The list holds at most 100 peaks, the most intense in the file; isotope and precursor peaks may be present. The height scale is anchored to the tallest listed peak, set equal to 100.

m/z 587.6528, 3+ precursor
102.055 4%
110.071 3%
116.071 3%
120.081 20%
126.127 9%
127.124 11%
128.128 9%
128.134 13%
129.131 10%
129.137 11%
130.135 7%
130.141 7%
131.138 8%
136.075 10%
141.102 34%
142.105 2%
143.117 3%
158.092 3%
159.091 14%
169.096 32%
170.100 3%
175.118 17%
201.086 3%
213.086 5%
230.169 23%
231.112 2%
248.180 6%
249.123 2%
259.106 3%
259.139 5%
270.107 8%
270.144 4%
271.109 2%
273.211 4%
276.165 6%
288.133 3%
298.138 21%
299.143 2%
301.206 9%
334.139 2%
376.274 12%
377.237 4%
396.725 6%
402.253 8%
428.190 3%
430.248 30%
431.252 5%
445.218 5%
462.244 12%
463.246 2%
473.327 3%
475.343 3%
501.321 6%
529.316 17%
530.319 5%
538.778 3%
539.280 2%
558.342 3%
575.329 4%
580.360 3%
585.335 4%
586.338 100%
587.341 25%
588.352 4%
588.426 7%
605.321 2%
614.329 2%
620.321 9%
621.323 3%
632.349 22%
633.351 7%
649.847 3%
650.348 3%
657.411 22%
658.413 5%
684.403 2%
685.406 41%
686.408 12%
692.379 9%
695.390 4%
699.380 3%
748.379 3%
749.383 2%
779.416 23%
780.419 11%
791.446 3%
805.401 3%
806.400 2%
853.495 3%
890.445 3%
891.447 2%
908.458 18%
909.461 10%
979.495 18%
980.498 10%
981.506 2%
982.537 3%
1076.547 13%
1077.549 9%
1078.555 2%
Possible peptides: {"[+229.1629]-AEVGVPAEFGIWTR": "very strong"}
Modified residues: a TMT 6/10/11-plex tag on the N-terminus
Formula: C79[13C]4H126N19[15N]O22
Calculated mass: 1759.9460 Da
Precursor mass error: -5.4 ppm
Explained intensity: 69%
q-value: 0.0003
Order not fixed by the main ion series: G4-V5
Interpreted peaks:
* 102.055 = E immonium
* 120.081 = F immonium
* 126.127 = reporter
* 127.124 = reporter
* 128.128 = reporter
* 128.134 = reporter
* 129.131 = reporter
* 129.137 = reporter
* 130.135 = reporter
* 130.141 = reporter
* 131.138 = reporter
* 141.102 = int(PA-CO)
* 142.105 = int(PA-CO) isotope
* 158.092 = y1-NH3
* 159.091 = W immonium
* 169.096 = int(PA)
* 170.100 = int(PA) isotope
* 175.118 = y1
* 201.086 = int(AE)
* 230.169 = intact tag
* 259.139 = y2-NH3
* 273.211 = a1
* 276.165 = y2
* 288.133 = int(WT)
* 298.138 = int(PAE)
* 299.143 = int(PAE) isotope
* 301.206 = b1
* 334.139 = int(EFG)
* 402.253 = a2
* 430.248 = b2
* 431.252 = b2 isotope
* 445.218 = y3-NH3
* 462.244 = y3
* 463.246 = y3 isotope
* 501.321 = a3
* 529.316 = b3
* 530.319 = b3 isotope
* 538.778 = y9 2+
* 539.280 = y9 2+ isotope
* 575.329 = y4
* 632.349 = y5
* 633.351 = y5 isotope
* 657.411 = a5
* 658.413 = a5 isotope
* 685.406 = b5
* 686.408 = b5 isotope
* 779.416 = y6
* 780.419 = y6 isotope
* 853.495 = b7
* 890.445 = y7-H2O
* 891.447 = y7-H2O isotope
* 908.458 = y7
* 909.461 = y7 isotope
* 979.495 = y8
* 980.498 = y8 isotope
* 981.506 = y8 2nd isotope
* 982.537 = b8
* 1076.547 = y9
* 1077.549 = y9 isotope
* 1078.555 = y9 2nd isotope

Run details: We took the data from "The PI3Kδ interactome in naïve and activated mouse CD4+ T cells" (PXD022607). The sample analysed here came from Mus musculus. Conditions of this sample: material: CD4+ T cell blasts; extract: streptavidin affinity purification; mixed: p110δ-AviTag vs control pull-down, unstimulated vs TCR-stimulated. Proteins were digested with trypsin. The peptide ions were fragmented by HCD; the mass spectrometer was Q Exactive Plus.